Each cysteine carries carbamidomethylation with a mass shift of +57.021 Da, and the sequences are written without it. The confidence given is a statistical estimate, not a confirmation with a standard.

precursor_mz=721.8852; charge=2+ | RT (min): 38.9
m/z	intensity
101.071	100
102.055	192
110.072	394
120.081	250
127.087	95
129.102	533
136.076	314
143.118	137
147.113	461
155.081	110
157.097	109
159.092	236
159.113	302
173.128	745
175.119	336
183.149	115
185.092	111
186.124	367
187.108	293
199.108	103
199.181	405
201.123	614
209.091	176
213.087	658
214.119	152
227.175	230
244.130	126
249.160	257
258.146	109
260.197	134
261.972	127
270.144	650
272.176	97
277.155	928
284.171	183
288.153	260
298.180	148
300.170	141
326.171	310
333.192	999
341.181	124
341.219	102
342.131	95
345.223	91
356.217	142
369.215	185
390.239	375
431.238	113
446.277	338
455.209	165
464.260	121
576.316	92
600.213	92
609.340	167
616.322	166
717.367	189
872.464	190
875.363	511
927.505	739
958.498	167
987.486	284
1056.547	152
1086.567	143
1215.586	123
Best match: SLSVEPLTANFHK
P(correct): 0.99
Mods: none
Theoretical neutral mass: 1441.7565 Da
Precursor mass error: -0.5 ppm
Cleavages seen: 9 of 12
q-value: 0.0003
Precursor neutral mass: 1441.756 Da
Residues the ladder does not order: S1-L2, P6-L7, A9-N10
Annotated peaks:
  102.055 imm E
  110.072 imm H
  120.081 imm F
  129.102 y1-H2O
  147.113 y1
  173.128 a2
  201.123 b2
  270.144 b3-H2O
  284.171 y2
  288.153 b3
  326.171 internal VEP
  369.215 b4-H2O
  431.238 y3
  464.260 y8^2
  616.322 y5
  717.367 y6
  927.505 y8
  1056.547 y9

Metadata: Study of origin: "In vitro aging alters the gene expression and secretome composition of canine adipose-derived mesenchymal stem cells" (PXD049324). Sample origin: Canis lupus familiaris. Sample details: strain: adipose-derived mesenchymal stem cells; material: secretome (conditioned culture medium); health: healthy donor; medium: serum-free DMEM low glucose, 48 h; extract: TCA/deoxycholate protein precipitation, trypsin digest. For digestion, trypsin was used. The mass spectrometer was Q Exactive Plus.